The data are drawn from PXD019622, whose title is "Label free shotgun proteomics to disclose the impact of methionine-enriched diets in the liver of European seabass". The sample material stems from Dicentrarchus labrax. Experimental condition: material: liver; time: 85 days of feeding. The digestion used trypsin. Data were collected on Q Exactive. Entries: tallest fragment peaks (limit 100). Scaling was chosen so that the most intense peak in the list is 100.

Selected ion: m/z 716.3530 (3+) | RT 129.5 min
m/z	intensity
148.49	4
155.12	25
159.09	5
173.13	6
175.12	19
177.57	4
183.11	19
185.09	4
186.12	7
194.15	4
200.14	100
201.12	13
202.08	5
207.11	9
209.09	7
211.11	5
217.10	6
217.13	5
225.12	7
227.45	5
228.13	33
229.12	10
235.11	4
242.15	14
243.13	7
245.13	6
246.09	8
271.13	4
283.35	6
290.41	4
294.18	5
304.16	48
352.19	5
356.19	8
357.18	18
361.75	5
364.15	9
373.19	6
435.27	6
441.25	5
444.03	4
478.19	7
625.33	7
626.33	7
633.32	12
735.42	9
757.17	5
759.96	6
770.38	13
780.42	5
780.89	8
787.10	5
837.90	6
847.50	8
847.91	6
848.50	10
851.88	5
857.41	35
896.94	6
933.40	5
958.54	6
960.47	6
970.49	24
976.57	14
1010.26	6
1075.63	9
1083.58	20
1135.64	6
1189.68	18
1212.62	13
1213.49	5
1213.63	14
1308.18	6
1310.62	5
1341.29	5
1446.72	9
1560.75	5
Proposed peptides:
1. NIEVMNSFELLSHTIDER [very high]
Modifications: none | Formula: C92H147N25O32S | Calculated monoisotopic mass: 2146.0365 Da | Precursor error: +0.3 ppm | Share of listed intensity explained: 60% | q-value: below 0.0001 | From protein: COP9 signalosome complex subunit 6 (cops6, A0A8P4GGQ8) | Protein's organism: Dicentrarchus labrax | Observed mass: 2146.037 Da | Residues whose order the peaks leave open: N1-I2, V4-M5, S7-F8, T14-D16
Labelled peaks: {"LS-CO internal": 173.13, "y1": 175.12, "LS-H2O internal": 183.11, "a2": 200.14, "LS internal": 201.12, "NS internal": 202.08, "SF-CO internal": 207.11, "b2-NH3": 211.11, "SF-H2O internal": 217.10, "IE-H2O internal": 225.12, "b2": 228.13, "EV internal": 229.12, "SF internal": 235.11, "IE internal": 243.13, "MN internal": 246.09, "y2": 304.16, "b3": 357.18, "SFE internal": 364.15, "NSFE internal": 478.19, "y5": 633.32, "y6": 770.38, "y13²⁺": 780.89, "y7": 857.41, "y16²⁺": 960.47, "y8": 970.49, "y9": 1083.58, "y10": 1212.62, "y10 M+1": 1213.63, "y12": 1446.72, "y13": 1560.75}